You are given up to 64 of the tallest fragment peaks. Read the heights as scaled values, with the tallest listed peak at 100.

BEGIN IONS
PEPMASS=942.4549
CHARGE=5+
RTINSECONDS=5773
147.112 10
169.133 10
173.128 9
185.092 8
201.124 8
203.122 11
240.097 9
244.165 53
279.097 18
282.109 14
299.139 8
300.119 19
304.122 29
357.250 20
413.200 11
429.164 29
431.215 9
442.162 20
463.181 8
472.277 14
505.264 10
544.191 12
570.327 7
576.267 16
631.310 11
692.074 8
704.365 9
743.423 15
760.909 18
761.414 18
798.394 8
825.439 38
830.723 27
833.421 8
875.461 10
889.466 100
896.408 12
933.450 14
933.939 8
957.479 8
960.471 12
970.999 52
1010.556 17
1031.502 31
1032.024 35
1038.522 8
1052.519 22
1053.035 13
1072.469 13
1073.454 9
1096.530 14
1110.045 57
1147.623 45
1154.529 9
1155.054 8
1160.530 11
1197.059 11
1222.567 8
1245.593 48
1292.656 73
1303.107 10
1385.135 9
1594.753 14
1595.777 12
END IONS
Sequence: RIEVEQALAHPYLEQYYDPSDEPVAEAPFKFDMELDDLPK
Match probability: 0.98
Calculated mass: 4707.2367 Da
Error: +0.3 ppm
Matched intensity: 64%
Organism: Bos taurus
Precursor neutral mass: 4707.238 Da
Stretches of unproven order: R1-A9, P11-Y12, S20-E22, P23-V24, A25-E26, A27-K30, F31-D32, M33-D36
Fragment ions: 147.112 = y_1 | 185.092 = internal PS | 244.165 = y_2 | 279.097 = internal YD | 282.109 = internal DPS-H2O | 300.119 = internal DPS | 357.250 = y_3 | 429.164 = internal PSDE | 442.162 = internal YYD | 463.181 = internal YDPS | 472.277 = y_4 | 631.310 = internal PYLEQ | 704.365 = b_12 2+ | 760.909 = b_13 2+ | 761.414 = b_13 2+ 13C | 798.394 = y_21 3+ | 825.439 = b_14 2+ | 830.723 = y_22 3+ | 833.421 = y_14 2+ | 889.466 = b_15 2+ | 933.450 = y_16 2+ | 960.471 = y_8 | 970.999 = b_16 2+ | 1010.556 = b_9 | 1031.502 = y_18 2+ | 1052.519 = b_17 2+ | 1110.045 = b_18 2+ | 1147.623 = b_10 | 1197.059 = y_21 2+ | 1222.567 = y_10 | 1245.593 = y_22 2+ | 1303.107 = y_23 2+

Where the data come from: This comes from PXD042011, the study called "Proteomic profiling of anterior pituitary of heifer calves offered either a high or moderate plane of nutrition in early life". The specimen is from Bos taurus. The sample: material: anterior pituitary; time: 21 weeks of age. Cleavage enzyme: trypsin. Run on Q Exactive HF, fragmented with HCD.